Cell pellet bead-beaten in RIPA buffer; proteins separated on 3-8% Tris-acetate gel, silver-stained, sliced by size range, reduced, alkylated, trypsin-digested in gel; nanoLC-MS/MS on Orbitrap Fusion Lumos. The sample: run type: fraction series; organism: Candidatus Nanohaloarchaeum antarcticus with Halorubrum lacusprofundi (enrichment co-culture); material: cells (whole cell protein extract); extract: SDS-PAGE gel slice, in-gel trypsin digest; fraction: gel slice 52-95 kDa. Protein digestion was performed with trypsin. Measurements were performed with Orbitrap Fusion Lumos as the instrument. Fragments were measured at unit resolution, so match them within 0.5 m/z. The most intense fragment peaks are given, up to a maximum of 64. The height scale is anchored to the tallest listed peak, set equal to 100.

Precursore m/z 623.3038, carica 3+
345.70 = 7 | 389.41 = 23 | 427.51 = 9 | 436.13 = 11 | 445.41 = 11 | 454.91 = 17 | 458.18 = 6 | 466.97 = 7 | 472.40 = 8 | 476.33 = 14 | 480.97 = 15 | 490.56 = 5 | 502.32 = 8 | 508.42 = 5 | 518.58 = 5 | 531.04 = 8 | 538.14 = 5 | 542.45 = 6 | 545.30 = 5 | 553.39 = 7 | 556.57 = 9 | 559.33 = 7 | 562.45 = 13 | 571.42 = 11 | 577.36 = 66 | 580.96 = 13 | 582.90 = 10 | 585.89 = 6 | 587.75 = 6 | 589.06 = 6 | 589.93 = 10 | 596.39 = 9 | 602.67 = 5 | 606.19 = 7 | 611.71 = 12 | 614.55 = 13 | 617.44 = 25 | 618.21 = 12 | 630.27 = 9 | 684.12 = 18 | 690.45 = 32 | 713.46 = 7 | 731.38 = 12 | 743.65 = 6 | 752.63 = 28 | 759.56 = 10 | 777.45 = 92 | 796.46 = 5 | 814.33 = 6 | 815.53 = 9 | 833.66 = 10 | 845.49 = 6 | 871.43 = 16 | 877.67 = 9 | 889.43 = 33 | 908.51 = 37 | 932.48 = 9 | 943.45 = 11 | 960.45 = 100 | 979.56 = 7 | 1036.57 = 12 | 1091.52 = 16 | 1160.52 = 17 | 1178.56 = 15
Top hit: NSYHGATTGAMSITSNKK
Posterior probability: 99%
Mods: none; Elemental formula: C77H126N24O28S; Error: +0.1 ppm; Explained intensity: 74%; Order not fixed by the main ion series: G5-A6, S15-K18
Assigned peaks: {"960.45": "b_10+", "777.45": "y_7+", "577.36": "y_5+", "908.51": "y_8+", "889.43": "b_9+", "690.45": "y_6+", "752.63": "y_15++", "617.44": "precursor-H2O+++", "389.41": "y_3+ or y_7++", "684.12": "y_14++", "1160.52": "b_12-H2O+", "454.91": "y_8++", "871.43": "b_9-H2O+", "1091.52": "b_11+", "480.97": "b_10++", "1178.56": "b_12+", "476.33": "y_4+", "580.96": "b_12-H2O++", "1036.57": "y_10+", "731.38": "b_7+", "943.45": "b_10-NH3+", "445.41": "b_9++", "759.56": "y_7-H2O+", "589.93": "b_12++", "877.67": "y_17++", "630.27": "b_6+", "556.57": "y_16+++", "502.32": "b_4+", "979.56": "y_9+", "345.70": "y_6++", "814.33": "b_8-H2O+", "490.56": "y_9++"}